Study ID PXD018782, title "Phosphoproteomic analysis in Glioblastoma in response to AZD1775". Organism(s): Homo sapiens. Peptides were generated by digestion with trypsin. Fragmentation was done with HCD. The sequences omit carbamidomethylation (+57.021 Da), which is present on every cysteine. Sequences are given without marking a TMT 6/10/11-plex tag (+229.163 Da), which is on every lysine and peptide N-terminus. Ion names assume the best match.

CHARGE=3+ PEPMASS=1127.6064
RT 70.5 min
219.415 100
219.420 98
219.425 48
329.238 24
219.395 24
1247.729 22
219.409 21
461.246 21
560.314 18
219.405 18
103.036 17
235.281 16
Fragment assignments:
329.238  b1
461.246  y5
560.314  y6
1247.729  b10
Call: VPGPVQQALQSAEM[+15.9949]SLDEIEQVILVGGATR
Confidence: uncertain
Not ruled out: none in contention
Neutral mass: 3379.797 Da